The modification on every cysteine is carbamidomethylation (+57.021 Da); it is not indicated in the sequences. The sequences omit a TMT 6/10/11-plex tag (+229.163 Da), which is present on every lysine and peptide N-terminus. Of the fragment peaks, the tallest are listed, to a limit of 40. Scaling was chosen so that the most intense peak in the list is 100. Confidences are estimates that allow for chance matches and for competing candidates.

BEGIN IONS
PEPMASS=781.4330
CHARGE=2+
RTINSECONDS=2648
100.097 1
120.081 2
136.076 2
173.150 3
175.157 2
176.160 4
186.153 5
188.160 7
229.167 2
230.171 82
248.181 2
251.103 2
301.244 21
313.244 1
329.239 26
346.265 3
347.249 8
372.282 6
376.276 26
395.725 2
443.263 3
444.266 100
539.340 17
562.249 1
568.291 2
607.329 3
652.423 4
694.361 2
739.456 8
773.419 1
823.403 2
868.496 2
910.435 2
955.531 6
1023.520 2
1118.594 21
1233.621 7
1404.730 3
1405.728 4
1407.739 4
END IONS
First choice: VN[+0.9840]YSESLYK
Chance of being right: 0.99
Modified residues: deamidation on N2
Mass error: +4.7 ppm
Bond coverage: 8 of 8
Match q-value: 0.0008
Protein match: Nebulin (Neb, A0A571BF58)
Position in protein: 2989-2997
Species: Mus musculus
Precursor neutral mass: 1560.851 Da
Residues the ladder does not order: none
Identified fragments:
- 376.276: y1
- 539.340: y2
- 652.423: y3
- 739.456: y4
- 868.496: y5
- 955.531: y6
- 1118.594: y7
- 1233.621: y8
- 329.239: b1
- 444.266: b2
- 607.329: b3
- 694.361: b4
- 823.403: b5
- 910.435: b6
- 1023.520: b7
- 301.244: a1
- 251.103: YS internal
- 136.076: imm(Y)
- 230.171: intact tag

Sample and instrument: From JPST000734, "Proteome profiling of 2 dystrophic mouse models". Species of origin: Mus musculus. Conditions of this sample: strain: C57BL/6 background; material: tibialis anterior muscle; health: mixed: healthy and Duchenne muscular dystrophy models; multiplexed genotypes: wild type, mdx, mdx52 (3 mice each); fraction: IEF fraction 26. The digesting enzyme was trypsin. The mass spectrometer used was Q Exactive, with HCD as the fragmentation method.